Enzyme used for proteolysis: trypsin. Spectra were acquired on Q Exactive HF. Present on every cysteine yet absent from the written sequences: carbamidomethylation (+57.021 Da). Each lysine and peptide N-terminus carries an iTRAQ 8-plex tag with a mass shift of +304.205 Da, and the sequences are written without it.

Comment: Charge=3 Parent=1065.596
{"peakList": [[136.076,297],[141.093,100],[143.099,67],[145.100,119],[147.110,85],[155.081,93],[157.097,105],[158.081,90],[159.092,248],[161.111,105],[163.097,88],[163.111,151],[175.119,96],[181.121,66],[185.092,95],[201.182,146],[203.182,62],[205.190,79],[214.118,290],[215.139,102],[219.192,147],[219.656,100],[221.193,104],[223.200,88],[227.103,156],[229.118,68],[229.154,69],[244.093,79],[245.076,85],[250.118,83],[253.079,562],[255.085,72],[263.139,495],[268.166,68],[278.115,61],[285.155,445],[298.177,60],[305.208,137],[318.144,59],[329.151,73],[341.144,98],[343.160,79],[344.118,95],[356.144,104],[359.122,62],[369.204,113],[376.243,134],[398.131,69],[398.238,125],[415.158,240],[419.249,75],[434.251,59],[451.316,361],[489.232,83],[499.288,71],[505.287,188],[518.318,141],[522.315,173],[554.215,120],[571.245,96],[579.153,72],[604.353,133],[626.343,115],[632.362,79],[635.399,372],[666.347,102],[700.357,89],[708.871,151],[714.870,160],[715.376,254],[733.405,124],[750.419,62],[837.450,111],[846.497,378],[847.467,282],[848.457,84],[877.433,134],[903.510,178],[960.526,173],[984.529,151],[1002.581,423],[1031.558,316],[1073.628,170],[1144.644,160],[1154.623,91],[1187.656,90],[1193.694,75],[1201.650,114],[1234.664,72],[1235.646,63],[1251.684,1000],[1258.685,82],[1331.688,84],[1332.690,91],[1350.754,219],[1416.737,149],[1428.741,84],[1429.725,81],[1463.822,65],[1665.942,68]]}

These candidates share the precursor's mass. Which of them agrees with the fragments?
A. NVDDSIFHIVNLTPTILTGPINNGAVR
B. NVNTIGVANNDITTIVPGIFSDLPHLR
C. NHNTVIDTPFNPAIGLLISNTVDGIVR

Option B, NVNTIGVANNDITTIVPGIFSDLPHLR. The number of matched b and y ions is 3 for A, 22 for B and 3 for C.

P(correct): 90%
Peak annotations: 175.12 = y1+; 268.17 = int PGI; 285.16 = int VAN; 305.21 = cleaved tag; 343.16 = int NDI; 344.12 = int NND; 415.16 = int ANND; 419.25 = b1+; 505.29 = y4-NH3+; 518.32 = b2+; 522.32 = y4+; 626.34 = y11++; 632.36 = b3+; 635.40 = y5+; 733.41 = b4+; 750.42 = y6+; 837.45 = y7+; 846.50 = b5+; 903.51 = b6+; 984.53 = y8+; 1002.58 = b7+; 1073.63 = b8+; 1154.62 = y10+; 1187.66 = b9+; 1234.66 = y11-NH3+; 1251.68 = y11+; 1350.75 = y12+; 1416.74 = b11+; 1463.82 = y13+; 1665.94 = y15+